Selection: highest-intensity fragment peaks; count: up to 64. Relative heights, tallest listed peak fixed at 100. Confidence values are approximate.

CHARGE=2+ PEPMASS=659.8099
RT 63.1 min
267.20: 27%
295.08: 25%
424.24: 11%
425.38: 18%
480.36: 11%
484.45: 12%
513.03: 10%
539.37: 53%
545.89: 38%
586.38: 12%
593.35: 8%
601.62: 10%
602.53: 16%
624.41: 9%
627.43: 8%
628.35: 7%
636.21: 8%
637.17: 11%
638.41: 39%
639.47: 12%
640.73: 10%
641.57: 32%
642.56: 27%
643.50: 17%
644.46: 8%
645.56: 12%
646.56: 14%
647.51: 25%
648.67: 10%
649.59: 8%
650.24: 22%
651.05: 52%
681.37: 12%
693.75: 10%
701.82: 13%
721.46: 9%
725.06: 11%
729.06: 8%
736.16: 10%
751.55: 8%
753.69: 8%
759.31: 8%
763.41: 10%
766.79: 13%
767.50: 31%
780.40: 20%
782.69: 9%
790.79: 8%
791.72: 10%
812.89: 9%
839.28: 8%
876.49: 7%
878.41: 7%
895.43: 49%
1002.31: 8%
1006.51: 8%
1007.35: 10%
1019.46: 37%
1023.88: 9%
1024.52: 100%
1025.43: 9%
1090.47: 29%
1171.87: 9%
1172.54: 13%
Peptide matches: {"FFEQEVNFMK": 0.99}
PTMs: none
Elemental formula: C62H87N13O17S
Calculated mass: 1317.6064 Da
Error: -0.8 ppm
Intensity explained: 48%
Precursor neutral mass: 1317.605 Da
Identified fragments: 425.38 [y3], 539.37 [y4], 638.41 [y5], 767.50 [y6], 895.43 [y7], 1024.52 [y8], 513.03 [y8²⁺], 586.38 [y9²⁺], 295.08 [b2], 424.24 [b3], 681.37 [b5], 780.40 [b6], 1172.54 [b9], 878.41 [y7-NH3], 1006.51 [y8-H2O], 763.41 [b6-NH3], 876.49 [b7-H2O], 267.20 [a2], 651.05 [p-H2O²⁺], 639.47 [y5 iso1], 1025.43 [y8 iso1]

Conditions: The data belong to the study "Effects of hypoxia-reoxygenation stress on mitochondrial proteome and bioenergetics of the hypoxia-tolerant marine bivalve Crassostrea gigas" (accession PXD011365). Sample organism: Magallana gigas. Recorded for this sample: material: gill mitochondria. Proteolysis: trypsin. Fragmentation type: CID. Fragment masses are of low resolution, good to about 0.5 m/z.